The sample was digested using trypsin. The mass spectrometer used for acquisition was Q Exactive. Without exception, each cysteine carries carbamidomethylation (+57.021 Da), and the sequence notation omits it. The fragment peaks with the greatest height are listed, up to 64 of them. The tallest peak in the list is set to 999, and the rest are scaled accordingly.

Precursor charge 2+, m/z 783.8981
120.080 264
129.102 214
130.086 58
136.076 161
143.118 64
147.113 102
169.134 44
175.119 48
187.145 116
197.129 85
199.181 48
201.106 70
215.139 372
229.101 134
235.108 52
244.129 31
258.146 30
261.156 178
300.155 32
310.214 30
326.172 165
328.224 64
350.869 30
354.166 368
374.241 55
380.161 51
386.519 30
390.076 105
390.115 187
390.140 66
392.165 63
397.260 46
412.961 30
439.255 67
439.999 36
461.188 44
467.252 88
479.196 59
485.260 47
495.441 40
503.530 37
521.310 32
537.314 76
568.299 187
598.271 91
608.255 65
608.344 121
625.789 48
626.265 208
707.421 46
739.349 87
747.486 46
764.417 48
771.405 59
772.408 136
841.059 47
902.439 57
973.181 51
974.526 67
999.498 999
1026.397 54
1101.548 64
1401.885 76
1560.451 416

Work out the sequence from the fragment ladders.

The precursor, m/z 783.8981 with charge state 2+, has neutral mass 1565.782 Da.

The y series goes from the C-terminus, and its starting value is water plus a proton (19.018):
y1 147.113: +128.095 = K
y2 261.156: +114.043 = N
y3 374.241: +113.085 = L/I
y4 521.310: +147.069 = F
y5 608.344: +87.034 = S
y6 771.405: +163.061 = Y
y7 902.439: +131.034 = M
y8 999.498: +97.059 = P
Delta mass, final y ion to intact peptide (MH+): 567.29 = a gap, left open

With a proton (1.007) as the starting point, the b ladder from the N-terminus reads:
b 354.166: +353.159 = a gap, left open
b 467.252: +113.086 = L/I
b 568.299: +101.047 = T

Reading, N- to C-terminus: {353.159}LTPMYSFLNK (unresolved stretches are given as masses). Leu and Ile weigh the same, so both are written L.

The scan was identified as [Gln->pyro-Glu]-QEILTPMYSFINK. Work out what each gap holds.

[Gln->pyro-Glu]-QEI accounts for the 353.159 gap (calc. 353.159).
Its calculated mass is 1565.780 Da, and the precursor gives 1565.782.

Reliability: almost certain
Identified fragments: 999.498: y(8), 215.139: LT internal, 354.166: b(3), 120.080: F immonium, 129.102: y(1)-H2O, 626.265: PMYSF internal, 568.299: b(5), 261.156: y(2), 326.172: a(3), 136.076: Y immonium, 229.101: PM internal, 608.344: y(5), 187.145: LT-CO internal, 147.113: y(1), 467.252: b(4), 739.349: PMYSFI internal, 197.129: LT-H2O internal, 201.106: PM-CO internal, 439.255: a(4), 328.224: ILT internal, 392.165: PMY internal, 771.405: y(6), 479.196: PMYS internal, 130.086: y(1)-NH3, 902.439: y(7), 374.241: y(3), 235.108: SF internal, 521.310: y(4), 244.129: y(2)-NH3, 310.214: ILT-H2O internal